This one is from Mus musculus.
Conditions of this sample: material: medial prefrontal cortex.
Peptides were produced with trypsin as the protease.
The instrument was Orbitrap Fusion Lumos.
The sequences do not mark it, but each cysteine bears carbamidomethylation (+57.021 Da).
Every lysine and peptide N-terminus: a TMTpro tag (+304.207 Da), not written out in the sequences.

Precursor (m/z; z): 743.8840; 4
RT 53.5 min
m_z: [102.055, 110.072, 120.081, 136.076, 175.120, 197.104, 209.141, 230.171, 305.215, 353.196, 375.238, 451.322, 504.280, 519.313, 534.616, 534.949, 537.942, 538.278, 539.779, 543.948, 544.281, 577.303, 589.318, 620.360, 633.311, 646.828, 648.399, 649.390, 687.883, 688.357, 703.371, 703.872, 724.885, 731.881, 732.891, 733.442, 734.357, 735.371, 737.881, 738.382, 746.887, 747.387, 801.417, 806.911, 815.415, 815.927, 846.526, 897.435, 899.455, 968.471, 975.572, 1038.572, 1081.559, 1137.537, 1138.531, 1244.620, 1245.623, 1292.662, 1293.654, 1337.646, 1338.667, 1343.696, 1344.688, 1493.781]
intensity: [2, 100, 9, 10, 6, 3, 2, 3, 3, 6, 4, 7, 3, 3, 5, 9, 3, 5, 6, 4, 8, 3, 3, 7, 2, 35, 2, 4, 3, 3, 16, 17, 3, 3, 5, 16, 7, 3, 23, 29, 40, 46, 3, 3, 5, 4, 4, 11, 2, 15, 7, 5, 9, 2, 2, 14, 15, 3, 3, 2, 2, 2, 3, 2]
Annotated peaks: y1 +R 175.120; y3 +SL 375.238; y4 +E 504.280; y7 +YTE 897.435; y8 +A 968.471; y9 +L 1081.559; y10 +Y 1244.620; y11 +V 1343.696; b3++ +ERD 353.196; b6++ +PFE 539.779; b7++ +V 589.318; b8 +D 1292.662; b8++ 646.828; b9++ +L 703.371; b10++ +S 746.887; b11++ +H 815.415; b11+++ 543.948; b3-NH3 688.357; b10-H2O++ 737.881; b11-NH3++ 806.911; immonium E 102.055; immonium H 110.072; immonium F 120.081; immonium Y 136.076; intact tag 305.215; b9++ M+1 703.872; b10-H2O++ M+1 738.382; b10++ M+1 747.387; y10 M+1 1245.623; b8 M+1 1293.654
Suggested sequence: ERDPFEVDLSHVYLAYTEESLR
Reliability: confident, 99%
Also possible: none found
Mods: only the fixed ones
Calculated monoisotopic mass: 2971.4888 Da
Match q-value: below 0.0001